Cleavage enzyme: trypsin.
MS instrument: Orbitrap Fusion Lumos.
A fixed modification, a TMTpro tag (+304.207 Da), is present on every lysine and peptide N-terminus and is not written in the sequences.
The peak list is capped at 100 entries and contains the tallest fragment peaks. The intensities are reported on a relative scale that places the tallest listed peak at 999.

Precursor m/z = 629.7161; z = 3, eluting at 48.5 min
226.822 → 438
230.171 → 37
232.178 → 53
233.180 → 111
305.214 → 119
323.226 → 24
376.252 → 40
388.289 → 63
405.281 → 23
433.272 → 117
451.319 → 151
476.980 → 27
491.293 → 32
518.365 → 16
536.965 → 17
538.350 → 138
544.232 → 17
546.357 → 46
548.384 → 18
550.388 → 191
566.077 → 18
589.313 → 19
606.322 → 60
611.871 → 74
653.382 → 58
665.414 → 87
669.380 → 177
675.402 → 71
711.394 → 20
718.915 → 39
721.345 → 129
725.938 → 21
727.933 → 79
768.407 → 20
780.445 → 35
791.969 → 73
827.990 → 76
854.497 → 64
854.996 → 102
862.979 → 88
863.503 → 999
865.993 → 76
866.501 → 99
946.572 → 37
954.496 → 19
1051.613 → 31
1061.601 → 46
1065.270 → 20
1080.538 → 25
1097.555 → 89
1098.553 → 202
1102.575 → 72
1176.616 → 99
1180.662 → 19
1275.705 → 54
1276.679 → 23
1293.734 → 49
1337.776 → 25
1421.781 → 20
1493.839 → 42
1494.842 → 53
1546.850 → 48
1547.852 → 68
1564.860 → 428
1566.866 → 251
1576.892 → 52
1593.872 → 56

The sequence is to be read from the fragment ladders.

A precursor at m/z 629.7161 with charge 3+ means a neutral mass of 1886.126 Da.

Start at 19.018 (water plus a proton) and follow the y series from the C-terminus:
y1 451.319: +432.301 = K(+304.21)
y2 550.388: +99.069 = V
y3 665.414: +115.026 = D
y4 780.445: +115.031 = D
Gap from the last y ion to MH+: 1106.69 = residues not identified by this step

b series (read from the N-terminus; start 1.007, a proton):
b1 433.272: +432.265 = Q with the terminal +304.21
b2 546.357: +113.085 = L/I
b3 675.402: +129.045 = E

Across the two ladders, b 675.402 to the complement of y 780.445: 432.29 = K(+304.21)

The spectrum is assigned to QLEKDDVK, calculated mass 1886.129 Da. The mass differences alone cannot distinguish L from I.

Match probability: 99%
Peak assignments: 550.388 y2, 669.380 b6^2+, 451.319 y1, 305.214 whole tag, 433.272 b1, 665.414 y3, 727.933 y7^2+, 611.871 b5^2+, 675.402 b3, 546.357 b2, 718.915 b7^2+, 780.445 y4, 405.281 a1, 518.365 a2